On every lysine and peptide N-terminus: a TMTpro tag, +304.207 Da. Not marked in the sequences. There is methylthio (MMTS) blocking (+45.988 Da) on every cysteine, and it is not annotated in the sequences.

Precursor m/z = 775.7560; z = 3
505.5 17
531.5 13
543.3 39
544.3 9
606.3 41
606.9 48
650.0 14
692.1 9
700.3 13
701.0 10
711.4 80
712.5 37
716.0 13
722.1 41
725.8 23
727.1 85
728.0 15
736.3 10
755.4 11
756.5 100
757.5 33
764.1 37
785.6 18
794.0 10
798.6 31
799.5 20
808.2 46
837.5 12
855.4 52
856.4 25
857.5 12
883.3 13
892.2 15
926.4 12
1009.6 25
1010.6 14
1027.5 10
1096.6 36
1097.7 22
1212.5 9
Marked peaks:
531.5  b2
543.3  y5
544.3  y5 isotope
650.0  b10 2+ or y13-H2O 2+
700.3  b11 2+
711.4  y7
712.5  y7 isotope
727.1  b12-H2O 2+
736.3  b12 2+
756.5  b5
757.5  b5 isotope
785.6  y16 2+
798.6  y8
799.5  y8 isotope
808.2  b14 2+
855.4  y9
856.4  y9 isotope
892.2  b16 2+
926.4  y10
1009.6  b8
1010.6  b8 isotope
1027.5  y11
1096.6  b9
1097.7  b9 isotope
1212.5  y12-NH3
Call: LLGPAPGVSW(ox)TAGSPAPAEAR (90%)
Modifications: oxidation on W10; Calculated mass: 2324.2449 Da; Cleavages seen: 10 of 20; Protein: ALK tyrosine kinase receptor (ALK, Q9UM73); Position in protein: 101-121; Protein's organism: Homo sapiens

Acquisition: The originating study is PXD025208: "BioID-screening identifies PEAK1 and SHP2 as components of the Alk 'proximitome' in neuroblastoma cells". Sample species: Homo sapiens. The peptides come from proteins digested with trypsin. The mass spectrometer used was Orbitrap Fusion Lumos, with CID as the fragmentation method. Fragments were measured at unit resolution, so match them within 0.5 m/z.